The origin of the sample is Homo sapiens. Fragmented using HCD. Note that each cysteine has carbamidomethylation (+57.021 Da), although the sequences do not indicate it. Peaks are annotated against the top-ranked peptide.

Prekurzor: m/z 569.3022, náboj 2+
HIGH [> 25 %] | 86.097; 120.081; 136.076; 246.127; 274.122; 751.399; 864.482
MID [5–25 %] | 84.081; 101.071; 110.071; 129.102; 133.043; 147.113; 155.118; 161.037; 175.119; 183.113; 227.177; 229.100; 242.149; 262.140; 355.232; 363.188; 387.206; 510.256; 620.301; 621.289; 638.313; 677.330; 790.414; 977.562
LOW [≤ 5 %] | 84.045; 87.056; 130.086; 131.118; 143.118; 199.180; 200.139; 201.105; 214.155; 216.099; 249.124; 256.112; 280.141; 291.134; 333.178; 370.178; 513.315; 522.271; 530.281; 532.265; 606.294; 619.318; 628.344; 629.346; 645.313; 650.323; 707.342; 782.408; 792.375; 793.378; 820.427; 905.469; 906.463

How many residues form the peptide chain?
Number of residues: 9.

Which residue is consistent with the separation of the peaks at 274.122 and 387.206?
The spacing of 113.084 matches leucine or isoleucine (L/I), whose residue mass is 113.084.

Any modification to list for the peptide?
No, there is none to report.

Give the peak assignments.
84.045 is imm. Q-NH3 | 84.081 is imm. K-NH3 | 86.097 is imm. L/I | 101.071 is imm. Q | 120.081 is imm. F | 129.102 is y1-H2O | 130.086 is y1-NH3 | 133.043 is a1 | 147.113 is y1 | 199.180 is int. LL-CO | 214.155 is int. LQ-CO | 227.177 is int. LL | 242.149 is int. LQ | 246.127 is a2 | 249.124 is int. FT | 256.112 is b2-H2O | 262.140 is y2 | 274.122 is b2 | 355.232 is int. LLQ | 363.188 is y3 | 387.206 is b3 | 510.256 is y4 | 620.301 is y5-H2O | 621.289 is y5-NH3 | 628.344 is b5 | 638.313 is y5 | 751.399 is y6 | 864.482 is y7 | 977.562 is y8

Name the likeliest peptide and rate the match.
CLLLQFTDK 99%

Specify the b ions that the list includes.
b2, b3 and b5.

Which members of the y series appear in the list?
y1, y2, y3, y4, y5, y6, y7 and y8.

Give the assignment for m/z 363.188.
For m/z 363.188, the assignment is y3: the last 3 residues (TDK), charge 1+.